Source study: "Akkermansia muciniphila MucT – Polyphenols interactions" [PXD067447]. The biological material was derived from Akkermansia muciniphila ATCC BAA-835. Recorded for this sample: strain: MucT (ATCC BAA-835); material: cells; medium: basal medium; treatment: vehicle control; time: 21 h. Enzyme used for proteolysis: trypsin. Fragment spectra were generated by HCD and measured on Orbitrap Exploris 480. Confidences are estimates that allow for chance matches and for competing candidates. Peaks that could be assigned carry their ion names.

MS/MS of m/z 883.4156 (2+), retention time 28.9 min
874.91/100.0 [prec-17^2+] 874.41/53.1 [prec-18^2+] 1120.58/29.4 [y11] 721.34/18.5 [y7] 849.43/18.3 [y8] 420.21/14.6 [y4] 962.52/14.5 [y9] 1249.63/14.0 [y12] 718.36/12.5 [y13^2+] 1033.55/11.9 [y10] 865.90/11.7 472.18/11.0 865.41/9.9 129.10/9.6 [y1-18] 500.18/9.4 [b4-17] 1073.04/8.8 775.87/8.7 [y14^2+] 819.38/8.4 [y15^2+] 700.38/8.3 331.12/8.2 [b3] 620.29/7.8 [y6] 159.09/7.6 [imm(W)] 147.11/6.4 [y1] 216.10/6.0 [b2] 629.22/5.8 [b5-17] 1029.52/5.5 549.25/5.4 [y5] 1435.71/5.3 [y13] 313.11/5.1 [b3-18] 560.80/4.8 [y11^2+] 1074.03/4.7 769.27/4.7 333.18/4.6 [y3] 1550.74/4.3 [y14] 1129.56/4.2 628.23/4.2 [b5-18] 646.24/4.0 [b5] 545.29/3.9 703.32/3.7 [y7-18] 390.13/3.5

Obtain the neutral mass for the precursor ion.
Taking the proton mass 1.00728 off the m/z and then multiplying by 2 gives 1764.817 Da.

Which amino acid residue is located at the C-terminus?
Lysine, K.

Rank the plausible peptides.
QSDWESALKTAESGEK
How sure: very high, 99%

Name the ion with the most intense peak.
The peak at m/z 874.91 is prec-17^2+: the whole peptide after loss of ammonia.

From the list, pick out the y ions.
y1, y3, y4, y5, y6, y7, y8, y9, y10, y11, y12, y13, y14 and y15.